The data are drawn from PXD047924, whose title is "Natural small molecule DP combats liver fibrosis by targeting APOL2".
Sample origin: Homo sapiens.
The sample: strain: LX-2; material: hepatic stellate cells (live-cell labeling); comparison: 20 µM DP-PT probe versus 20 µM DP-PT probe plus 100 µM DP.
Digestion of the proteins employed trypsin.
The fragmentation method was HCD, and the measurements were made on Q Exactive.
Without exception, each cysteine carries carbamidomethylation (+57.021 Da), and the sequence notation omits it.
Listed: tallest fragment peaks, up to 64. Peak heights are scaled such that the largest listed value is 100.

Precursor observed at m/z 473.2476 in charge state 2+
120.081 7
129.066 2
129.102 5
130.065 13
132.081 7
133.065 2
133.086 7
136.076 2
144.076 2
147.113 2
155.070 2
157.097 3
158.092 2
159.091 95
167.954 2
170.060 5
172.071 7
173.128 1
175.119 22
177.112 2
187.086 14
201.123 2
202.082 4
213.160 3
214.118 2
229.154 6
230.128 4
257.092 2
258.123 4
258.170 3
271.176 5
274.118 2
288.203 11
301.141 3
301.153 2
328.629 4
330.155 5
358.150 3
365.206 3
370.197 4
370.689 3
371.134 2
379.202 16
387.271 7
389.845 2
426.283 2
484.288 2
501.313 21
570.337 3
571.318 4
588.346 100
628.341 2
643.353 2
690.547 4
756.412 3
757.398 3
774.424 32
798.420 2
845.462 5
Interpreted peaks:
a(2)	144.076
y(1)-NH3	158.092
imm. W	159.091
b(2)	172.071
y(1)	175.119
internal SN	202.082
internal VL	213.160
internal NV	214.118
internal AW-CO	230.128
internal AW	258.123
y(2)-NH3	271.176
internal WS	274.118
y(2)	288.203
a(3)	330.155
b(3)	358.150
y(6)-NH3^2	379.202
y(3)	387.271
y(4)-NH3	484.288
y(4)	501.313
y(5)-H2O	570.337
y(5)-NH3	571.318
y(5)	588.346
y(6)-H2O	756.412
y(6)-NH3	757.398
y(6)	774.424
y(7)	845.462
Sequences that fit:
1. [+43.0058]-GAWSNVLR, strong, 85%
Mods: carbamylation on the N-terminus
Monoisotopic mass: 944.4828 Da
Mass error: -2.3 ppm
Explained intensity: 75%
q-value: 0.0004
Measured neutral mass: 944.481 Da
Order not fixed by the main ion series: none